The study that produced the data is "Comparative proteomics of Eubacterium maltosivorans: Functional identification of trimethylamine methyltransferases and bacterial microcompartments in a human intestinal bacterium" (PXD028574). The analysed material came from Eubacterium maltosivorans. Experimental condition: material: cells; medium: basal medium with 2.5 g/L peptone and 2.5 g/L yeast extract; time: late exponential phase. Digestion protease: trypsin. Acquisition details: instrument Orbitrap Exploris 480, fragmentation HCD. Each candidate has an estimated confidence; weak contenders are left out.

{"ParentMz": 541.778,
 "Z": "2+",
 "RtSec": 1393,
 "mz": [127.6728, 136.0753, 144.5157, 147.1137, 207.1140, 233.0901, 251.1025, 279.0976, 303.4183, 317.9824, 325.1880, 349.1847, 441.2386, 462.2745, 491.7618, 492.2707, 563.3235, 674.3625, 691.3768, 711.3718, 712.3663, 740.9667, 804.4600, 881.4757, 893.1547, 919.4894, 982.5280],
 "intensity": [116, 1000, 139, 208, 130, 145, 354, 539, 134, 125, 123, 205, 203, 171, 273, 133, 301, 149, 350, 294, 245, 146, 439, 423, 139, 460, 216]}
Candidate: YDLQTIAMK, probability 99%
Modified residues: none
Molecular formula: C48H79N11O15S
Calculated monoisotopic mass: 1081.5478 Da
Share of listed intensity explained: 58%
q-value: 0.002
Source protein: DNA polymerase I (polA, A0A4P9CBY3)
Observed mass: 1081.541 Da
Residues the ladder does not order: A7-M8
Annotation: 147.1137 [y1 +K], 349.1847 [y3 +AM], 462.2745 [y4 +I], 563.3235 [y5 +T], 691.3768 [y6 +Q], 804.4600 [y7 +L], 919.4894 [y8 +D], 279.0976 [b2 +YD], 674.3625 [y6-17], 251.1025 [a2], 136.0753 [imm(Y)]